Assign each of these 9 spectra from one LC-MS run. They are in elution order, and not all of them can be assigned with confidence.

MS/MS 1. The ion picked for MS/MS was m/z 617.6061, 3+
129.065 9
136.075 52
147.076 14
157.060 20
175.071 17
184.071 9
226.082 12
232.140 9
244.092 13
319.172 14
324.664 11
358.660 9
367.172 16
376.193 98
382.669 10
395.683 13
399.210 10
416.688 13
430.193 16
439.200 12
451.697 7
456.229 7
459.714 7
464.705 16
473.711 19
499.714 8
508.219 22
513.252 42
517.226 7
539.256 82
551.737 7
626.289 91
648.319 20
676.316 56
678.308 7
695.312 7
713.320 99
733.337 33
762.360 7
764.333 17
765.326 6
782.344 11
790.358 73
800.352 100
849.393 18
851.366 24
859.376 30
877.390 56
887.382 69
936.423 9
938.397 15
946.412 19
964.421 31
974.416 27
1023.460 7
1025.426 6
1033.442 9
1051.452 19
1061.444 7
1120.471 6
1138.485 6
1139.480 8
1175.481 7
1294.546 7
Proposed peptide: RNQGGYGGSSSSSSYGSGR
Confidence in the match: near certain, 99%
Modified residues: none
Bonds covered: 15 of 18
Neutral mass: 1849.796 Da
Fragment assignments:
m/z 232.140: y2
m/z 319.172: y3
m/z 376.193: y4
m/z 539.256: y5
m/z 626.289: y6
m/z 713.320: y7
m/z 800.352: y8
m/z 887.382: y9
m/z 974.416: y10
m/z 1061.444: y11
m/z 1175.481: y13
m/z 399.210: b3
m/z 456.229: b4
m/z 513.252: b5
m/z 676.316: b6
m/z 733.337: b7
m/z 367.172: b7++
m/z 790.358: b8
m/z 395.683: b8++
m/z 877.390: b9
m/z 439.200: b9++
m/z 964.421: b10
m/z 1051.452: b11
m/z 1138.485: b12
m/z 695.312: y7-H2O
m/z 782.344: y8-H2O
m/z 358.660: b7-NH3++
m/z 859.376: b9-H2O
m/z 430.193: b9-H2O++
m/z 946.412: b10-H2O
m/z 473.711: b10-H2O++
m/z 1033.442: b11-H2O
m/z 517.226: b11-H2O++
m/z 1120.471: b12-H2O
m/z 1294.546: b14-H2O
m/z 648.319: a6
m/z 762.360: a8
m/z 849.393: a9
m/z 936.423: a10
m/z 1023.460: a11
m/z 147.076: int. SS-CO
m/z 157.060: int. SS-H2O
m/z 175.071: int. SS
m/z 136.075: immonium Y
m/z 1139.480: b12 iso1

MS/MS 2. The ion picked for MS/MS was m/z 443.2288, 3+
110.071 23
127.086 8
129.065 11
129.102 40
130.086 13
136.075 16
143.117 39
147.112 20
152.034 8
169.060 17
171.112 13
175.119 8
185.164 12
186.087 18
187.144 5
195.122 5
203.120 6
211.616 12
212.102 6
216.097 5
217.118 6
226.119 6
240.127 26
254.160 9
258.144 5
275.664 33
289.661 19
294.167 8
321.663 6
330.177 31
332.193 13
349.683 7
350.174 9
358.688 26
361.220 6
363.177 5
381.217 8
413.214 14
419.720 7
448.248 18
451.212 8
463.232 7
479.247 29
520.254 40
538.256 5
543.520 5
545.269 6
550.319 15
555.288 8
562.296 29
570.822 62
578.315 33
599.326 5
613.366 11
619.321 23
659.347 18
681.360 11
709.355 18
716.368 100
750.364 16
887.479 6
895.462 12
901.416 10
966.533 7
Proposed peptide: RHQGVMVGMGQK
Confidence in the match: near certain, 99%
Modified residues: none
Bonds covered: 9 of 11
Neutral mass: 1326.665 Da
Fragment assignments:
m/z 147.112: y1
m/z 332.193: y3
m/z 463.232: y4
m/z 520.254: y5
m/z 619.321: y6
m/z 750.364: y7
m/z 294.167: b2
m/z 211.616: b3++
m/z 479.247: b4
m/z 240.127: b4++
m/z 578.315: b5
m/z 289.661: b5++
m/z 709.355: b6
m/z 129.102: y1-H2O
m/z 130.086: y1-NH3
m/z 258.144: y2-NH3
m/z 550.319: a5
m/z 681.360: a6
m/z 110.071: immonium H

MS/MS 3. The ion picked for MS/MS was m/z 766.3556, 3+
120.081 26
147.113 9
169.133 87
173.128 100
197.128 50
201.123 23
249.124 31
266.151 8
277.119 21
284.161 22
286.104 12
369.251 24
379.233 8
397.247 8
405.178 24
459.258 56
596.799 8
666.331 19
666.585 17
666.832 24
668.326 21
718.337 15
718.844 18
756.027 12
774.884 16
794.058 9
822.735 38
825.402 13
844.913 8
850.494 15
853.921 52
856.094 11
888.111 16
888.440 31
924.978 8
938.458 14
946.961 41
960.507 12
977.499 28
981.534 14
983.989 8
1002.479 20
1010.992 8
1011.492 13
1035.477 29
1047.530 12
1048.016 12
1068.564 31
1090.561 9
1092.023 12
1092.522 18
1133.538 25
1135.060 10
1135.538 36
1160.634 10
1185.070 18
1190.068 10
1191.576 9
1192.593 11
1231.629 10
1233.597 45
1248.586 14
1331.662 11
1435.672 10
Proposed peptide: FEQWGTLTDC[+57.0215]VVMRDPNTK
Confidence in the match: very likely, 90%
Modified residues: carbamidomethylation on C10
Bonds covered: 9 of 18
Neutral mass: 2296.045 Da
Fragment assignments:
m/z 147.113: y1
m/z 459.258: y4
m/z 960.507: y8
m/z 1435.672: y12
m/z 718.337: y12++
m/z 774.884: y13++
m/z 825.402: y14++
m/z 853.921: y15++
m/z 946.961: y16++
m/z 1010.992: y17++
m/z 277.119: b2
m/z 405.178: b3
m/z 844.913: y15-H2O++
m/z 938.458: y16-NH3++
m/z 1002.479: y17-NH3++
m/z 249.124: a2
m/z 120.081: immonium F
m/z 718.844: y12++ iso1
m/z 1011.492: y17++ iso1

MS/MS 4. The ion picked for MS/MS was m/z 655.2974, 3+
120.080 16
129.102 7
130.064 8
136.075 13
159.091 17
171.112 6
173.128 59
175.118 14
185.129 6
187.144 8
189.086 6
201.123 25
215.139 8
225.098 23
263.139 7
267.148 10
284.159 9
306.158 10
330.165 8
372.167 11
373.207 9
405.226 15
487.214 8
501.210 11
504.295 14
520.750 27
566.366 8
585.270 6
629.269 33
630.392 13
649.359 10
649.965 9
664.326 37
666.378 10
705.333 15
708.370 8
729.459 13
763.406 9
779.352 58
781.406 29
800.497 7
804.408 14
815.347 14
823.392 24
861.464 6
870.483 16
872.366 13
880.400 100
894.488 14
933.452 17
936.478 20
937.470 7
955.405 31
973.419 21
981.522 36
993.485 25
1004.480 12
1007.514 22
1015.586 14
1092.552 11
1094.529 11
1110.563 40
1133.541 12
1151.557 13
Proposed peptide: no reliable match
Neutral mass: 1962.870 Da

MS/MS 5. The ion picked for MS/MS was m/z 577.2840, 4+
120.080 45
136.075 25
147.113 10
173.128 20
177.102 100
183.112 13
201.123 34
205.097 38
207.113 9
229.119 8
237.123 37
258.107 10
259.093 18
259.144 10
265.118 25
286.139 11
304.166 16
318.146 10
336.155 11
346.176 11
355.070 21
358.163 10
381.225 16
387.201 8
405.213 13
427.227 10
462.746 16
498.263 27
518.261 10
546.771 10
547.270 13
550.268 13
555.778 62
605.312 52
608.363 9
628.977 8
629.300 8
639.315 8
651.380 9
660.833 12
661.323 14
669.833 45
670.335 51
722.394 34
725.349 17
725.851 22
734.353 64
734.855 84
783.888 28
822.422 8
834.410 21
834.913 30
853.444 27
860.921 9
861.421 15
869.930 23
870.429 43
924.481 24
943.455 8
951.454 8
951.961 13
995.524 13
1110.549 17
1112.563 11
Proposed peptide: GFVTYATVEEVDAAMNARPHK
Confidence in the match: near certain, 99%
Modified residues: none
Bonds covered: 16 of 20
Neutral mass: 2305.107 Da
Fragment assignments:
m/z 147.113: y1
m/z 381.225: y3
m/z 608.363: y5
m/z 853.444: y7
m/z 427.227: y7++
m/z 924.481: y8
m/z 462.746: y8++
m/z 995.524: y9
m/z 498.263: y9++
m/z 1110.549: y10
m/z 555.778: y10++
m/z 605.312: y11++
m/z 669.833: y12++
m/z 734.353: y13++
m/z 783.888: y14++
m/z 834.410: y15++
m/z 869.930: y16++
m/z 951.454: y17++
m/z 205.097: b2
m/z 304.166: b3
m/z 405.213: b4
m/z 639.315: b6
m/z 546.771: y10-H2O++
m/z 547.270: y10-NH3++
m/z 660.833: y12-H2O++
m/z 661.323: y12-NH3++
m/z 725.349: y13-H2O++
m/z 860.921: y16-H2O++
m/z 861.421: y16-NH3++
m/z 387.201: b4-H2O
m/z 550.268: b5-H2O
m/z 177.102: a2
m/z 173.128: int. VT-CO
m/z 183.112: int. VT-H2O
m/z 201.123: int. VT
m/z 229.119: int. VE
m/z 237.123: int. TY-CO
m/z 258.107: int. DAA
m/z 259.093: int. EE
m/z 265.118: int. TY
m/z 286.139: int. VDA
m/z 318.146: int. TYA-H2O
m/z 336.155: int. TYA
m/z 358.163: int. VEE
m/z 120.080: immonium F
m/z 136.075: immonium Y
m/z 670.335: y12++ iso1
m/z 725.851: y13-H2O++ iso1
m/z 734.855: y13++ iso1
m/z 834.913: y15++ iso1
m/z 870.429: y16++ iso1
m/z 951.961: y17++ iso1

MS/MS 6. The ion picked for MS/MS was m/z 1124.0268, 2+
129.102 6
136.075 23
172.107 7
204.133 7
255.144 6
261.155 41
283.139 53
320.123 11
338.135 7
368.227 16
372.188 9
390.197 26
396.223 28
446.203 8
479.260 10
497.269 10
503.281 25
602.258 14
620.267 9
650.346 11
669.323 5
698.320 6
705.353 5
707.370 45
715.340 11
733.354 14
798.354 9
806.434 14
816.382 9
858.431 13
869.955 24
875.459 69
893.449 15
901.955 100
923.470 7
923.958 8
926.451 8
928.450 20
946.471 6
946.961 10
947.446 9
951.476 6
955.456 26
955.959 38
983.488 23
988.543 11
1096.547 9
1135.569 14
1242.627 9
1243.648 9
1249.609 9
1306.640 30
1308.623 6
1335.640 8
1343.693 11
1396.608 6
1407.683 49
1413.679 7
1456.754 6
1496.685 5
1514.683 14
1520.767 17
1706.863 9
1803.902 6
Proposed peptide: SSYPGQITGNM[+31.9898]IC[+57.0215]VGFLEGGK
Confidence in the match: very likely, 90%
Modified residues: dioxidation on M11 and carbamidomethylation on C13
Bonds covered: 10 of 20
Taxon: Sus scrofa
Neutral mass: 2246.039 Da
Fragment assignments:
m/z 204.133: y2
m/z 261.155: y3
m/z 390.197: y4
m/z 503.281: y5
m/z 650.346: y6
m/z 707.370: y7
m/z 806.434: y8
m/z 1514.683: y14
m/z 955.456: y18++
m/z 338.135: b3
m/z 620.267: b6
m/z 733.354: b7
m/z 129.102: y1-H2O
m/z 372.188: y4-H2O
m/z 1396.608: y13-NH3
m/z 698.320: y13-H2O++
m/z 1496.685: y14-H2O
m/z 320.123: b3-H2O
m/z 602.258: b6-H2O
m/z 715.340: b7-H2O
m/z 816.382: b8-H2O
m/z 705.353: a7
m/z 283.139: int. PGQ
m/z 396.223: int. PGQI
m/z 446.203: int. YPGQ
m/z 497.269: int. PGQIT
m/z 136.075: immonium Y
m/z 955.959: y18++ iso1

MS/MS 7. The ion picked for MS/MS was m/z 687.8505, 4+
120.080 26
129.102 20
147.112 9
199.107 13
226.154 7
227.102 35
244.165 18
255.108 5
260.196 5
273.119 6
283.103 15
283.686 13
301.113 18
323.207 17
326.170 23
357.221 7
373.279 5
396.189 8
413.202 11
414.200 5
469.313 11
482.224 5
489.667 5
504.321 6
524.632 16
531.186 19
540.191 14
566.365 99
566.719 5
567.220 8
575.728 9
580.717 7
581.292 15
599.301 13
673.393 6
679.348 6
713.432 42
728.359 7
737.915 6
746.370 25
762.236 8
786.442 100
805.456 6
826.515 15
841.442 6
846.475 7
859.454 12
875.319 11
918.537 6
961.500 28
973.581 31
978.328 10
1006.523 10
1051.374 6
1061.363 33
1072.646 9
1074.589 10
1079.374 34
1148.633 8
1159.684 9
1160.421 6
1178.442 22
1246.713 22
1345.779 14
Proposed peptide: C[+57.0215]VEC[+57.0215]PPC[+57.0215]PAPPVAGPSVFLFPPKPK
Confidence in the match: very likely, 90%
Modified residues: carbamidomethylation on C1, carbamidomethylation on C4 and carbamidomethylation on C7
Bonds covered: 9 of 24
Taxon: Homo sapiens
Neutral mass: 2747.373 Da
Fragment assignments:
m/z 147.112: y1
m/z 244.165: y2
m/z 469.313: y4
m/z 566.365: y5
m/z 283.686: y5++
m/z 713.432: y6
m/z 357.221: y6++
m/z 826.515: y7
m/z 973.581: y8
m/z 1072.646: y9
m/z 1159.684: y10
m/z 129.102: y1-H2O
m/z 226.154: y2-H2O
m/z 323.207: int. PPK
m/z 120.080: immonium F

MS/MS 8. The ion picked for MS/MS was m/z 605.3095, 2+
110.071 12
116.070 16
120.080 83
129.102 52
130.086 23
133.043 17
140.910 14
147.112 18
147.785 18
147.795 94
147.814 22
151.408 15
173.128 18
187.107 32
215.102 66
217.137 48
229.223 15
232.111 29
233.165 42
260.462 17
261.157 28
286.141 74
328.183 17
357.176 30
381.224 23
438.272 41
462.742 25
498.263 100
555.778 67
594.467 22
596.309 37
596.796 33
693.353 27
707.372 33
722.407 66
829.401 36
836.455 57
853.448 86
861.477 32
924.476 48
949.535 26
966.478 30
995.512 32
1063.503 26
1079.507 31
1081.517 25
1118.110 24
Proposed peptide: VDAAMNARPHK
Confidence in the match: near certain, 99%
Modified residues: none
Bonds covered: 7 of 10
Neutral mass: 1208.604 Da
Fragment assignments:
m/z 147.112: y1
m/z 381.224: y3
m/z 722.407: y6
m/z 853.448: y7
m/z 924.476: y8
m/z 462.742: y8++
m/z 995.512: y9
m/z 498.263: y9++
m/z 555.778: y10++
m/z 215.102: b2
m/z 286.141: b3
m/z 357.176: b4
m/z 829.401: b8
m/z 1063.503: b10
m/z 129.102: y1-H2O
m/z 130.086: y1-NH3
m/z 187.107: a2
m/z 596.309: parent-H2O++
m/z 596.796: parent-NH3++
m/z 110.071: immonium H

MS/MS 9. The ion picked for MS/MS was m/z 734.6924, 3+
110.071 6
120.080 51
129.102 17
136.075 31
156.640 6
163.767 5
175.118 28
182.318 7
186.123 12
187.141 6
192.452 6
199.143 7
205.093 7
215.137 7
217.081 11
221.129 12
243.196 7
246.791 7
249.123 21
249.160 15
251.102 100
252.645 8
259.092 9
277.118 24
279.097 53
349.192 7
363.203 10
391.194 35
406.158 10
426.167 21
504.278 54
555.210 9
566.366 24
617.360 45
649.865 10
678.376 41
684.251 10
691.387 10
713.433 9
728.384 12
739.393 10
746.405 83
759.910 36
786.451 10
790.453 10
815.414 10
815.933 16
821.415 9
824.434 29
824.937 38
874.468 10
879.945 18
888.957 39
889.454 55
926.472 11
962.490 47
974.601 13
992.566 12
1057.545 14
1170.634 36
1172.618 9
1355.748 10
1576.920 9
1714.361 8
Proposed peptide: DYFEEYGKID[-18.0106]TIEIITDR
Confidence in the match: toss-up, 55%
Runners-up: DYFEEYGKIDT[-18.0106]IEIITDR - long shot, 30%; another sequence or form - long shot, 15%
The peaks do not settle the modification site.
Taxon: Homo sapiens
Neutral mass: 2201.055 Da
Fragment assignments, assuming the first:
m/z 175.118: y1
m/z 391.194: y3
m/z 504.278: y4
m/z 252.645: y4++
m/z 617.360: y5
m/z 746.405: y6
m/z 1057.545: y9
m/z 1170.634: y10
m/z 649.865: y11++
m/z 1355.748: y12
m/z 678.376: y12++
m/z 759.910: y13++
m/z 824.434: y14++
m/z 888.957: y15++
m/z 962.490: y16++
m/z 279.097: b2
m/z 426.167: b3
m/z 555.210: b4
m/z 684.251: b5
m/z 728.384: y6-H2O
m/z 815.414: y14-H2O++
m/z 815.933: y14-NH3++
m/z 879.945: y15-H2O++
m/z 251.102: a2
m/z 186.123: int. GK
m/z 215.137: int. TI
m/z 217.081: int. TD
m/z 249.123: int. FE-CO
m/z 259.092: int. EE
m/z 277.118: int. FE
m/z 406.158: int. FEE
m/z 120.080: immonium F
m/z 136.075: immonium Y
m/z 824.937: y14++ iso1
m/z 889.454: y15++ iso1

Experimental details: Biological source: Homo sapiens. Recorded for this sample: strain: IM-9; material: cells; genotype: overexpression of HA-PTTG1; treatment: anti-HA immunoprecipitation (bait HA-PTTG1); extract: anti-HA agarose immunoprecipitate, SDS-PAGE gel bands. Digestion: trypsin. Instrument: LTQ Orbitrap; fragmentation: HCD.